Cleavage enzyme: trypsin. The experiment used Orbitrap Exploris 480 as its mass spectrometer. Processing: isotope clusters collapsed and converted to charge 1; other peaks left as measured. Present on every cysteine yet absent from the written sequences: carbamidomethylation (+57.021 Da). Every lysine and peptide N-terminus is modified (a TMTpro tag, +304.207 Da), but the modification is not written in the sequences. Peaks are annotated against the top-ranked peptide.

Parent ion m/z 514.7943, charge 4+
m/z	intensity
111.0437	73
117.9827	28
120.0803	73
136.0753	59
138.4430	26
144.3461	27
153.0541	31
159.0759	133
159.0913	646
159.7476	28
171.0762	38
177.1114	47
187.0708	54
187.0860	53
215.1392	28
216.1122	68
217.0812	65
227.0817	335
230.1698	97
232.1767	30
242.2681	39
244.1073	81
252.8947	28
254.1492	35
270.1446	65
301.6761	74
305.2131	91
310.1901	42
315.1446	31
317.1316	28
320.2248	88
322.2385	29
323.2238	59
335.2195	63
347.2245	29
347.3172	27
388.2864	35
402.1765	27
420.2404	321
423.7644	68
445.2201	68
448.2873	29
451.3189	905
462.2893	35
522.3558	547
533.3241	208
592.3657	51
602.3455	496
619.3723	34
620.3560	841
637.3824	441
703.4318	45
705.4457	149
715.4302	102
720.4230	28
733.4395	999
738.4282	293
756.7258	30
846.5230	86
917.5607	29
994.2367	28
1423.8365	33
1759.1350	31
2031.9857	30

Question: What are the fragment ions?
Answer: y1 (451.3189) | y2 (522.3558) | y3 (637.3824) | y4 (738.4282) | b1 (420.2404) | b2 (533.3241) | b3 (620.3560) | b4 (733.4395) | b5 (846.5230) | b6 (917.5607) | y3-H2O (619.3723) | y3-H2O(2+) (310.1901) | y4-H2O (720.4230) | b3-H2O (602.3455) | b4-H2O (715.4302) | a3 (592.3657) | a4 (705.4457) | internal AS (159.0759) | internal DA (187.0708) | internal GW-CO (216.1122) | internal TD (217.0812) | internal GW (244.1073) | internal AGW (315.1446) | internal SAGW (402.1765) | Imm-W (159.0913) | intact tag (305.2131)

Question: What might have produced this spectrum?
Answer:
* DLSLLASAGWTDAK [0.99]

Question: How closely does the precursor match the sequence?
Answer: That is an error of -0.8 ppm, since the calculated m/z is 514.7947.